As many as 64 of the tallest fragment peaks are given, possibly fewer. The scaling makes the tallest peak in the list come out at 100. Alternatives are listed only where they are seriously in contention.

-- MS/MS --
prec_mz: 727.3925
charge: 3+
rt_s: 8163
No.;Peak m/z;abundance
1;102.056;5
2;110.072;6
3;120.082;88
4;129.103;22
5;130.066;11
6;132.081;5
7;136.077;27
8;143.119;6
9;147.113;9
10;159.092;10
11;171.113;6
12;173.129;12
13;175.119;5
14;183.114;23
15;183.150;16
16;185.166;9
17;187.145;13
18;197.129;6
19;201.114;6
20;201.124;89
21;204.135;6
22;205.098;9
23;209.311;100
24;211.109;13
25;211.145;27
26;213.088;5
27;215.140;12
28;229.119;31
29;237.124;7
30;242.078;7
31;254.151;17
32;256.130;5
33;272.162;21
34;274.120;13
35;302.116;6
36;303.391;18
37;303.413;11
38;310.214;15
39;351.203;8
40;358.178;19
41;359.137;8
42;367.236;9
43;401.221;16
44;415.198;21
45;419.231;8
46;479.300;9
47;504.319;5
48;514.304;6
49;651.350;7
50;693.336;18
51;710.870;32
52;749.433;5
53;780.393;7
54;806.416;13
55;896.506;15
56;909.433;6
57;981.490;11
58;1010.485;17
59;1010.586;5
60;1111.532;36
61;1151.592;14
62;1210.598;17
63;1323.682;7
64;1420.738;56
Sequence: EVFGLTLPLVTTEEGDKFGK 99%
Modified residues: none | Formula: C100H158N22O32 | Explained intensity: 62% | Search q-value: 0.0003 | From protein: Tyrosine--tRNA ligase, mitochondrial (TyrRS-m, Q9W107) | Location: 254-273 | Organism: Drosophila melanogaster | Precursor neutral mass: 2179.156 Da
Fragment assignments: a2 = 201.124, imm. F = 120.082, y13 = 1420.738, y10 = 1111.532, y13++ = 710.870, b2 = 229.119, internal LP = 211.145, y1-H2O = 129.103, internal GLT = 272.162, b4-H2O = 415.198, b3-H2O = 358.178, y9 = 1010.485, internal GLT-H2O = 254.151, y11 = 1210.598, internal LP-CO = 183.150, internal PLV = 310.214, b2-H2O = 211.109, internal LT-CO = 187.145, internal LT = 215.140, y4 = 479.300, y1 = 147.113, internal FG = 205.098, internal FGLT = 419.231, y3 = 351.203, y7 = 780.393, y6 = 651.350, y12 = 1323.682, internal GL = 171.113, internal GL-CO = 143.119, internal LT-H2O = 197.129, y8 = 909.433, y2 = 204.135, a1 = 102.056

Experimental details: The sample was prepared from Drosophila melanogaster. Protease used: trypsin. Fragmentation was done with HCD.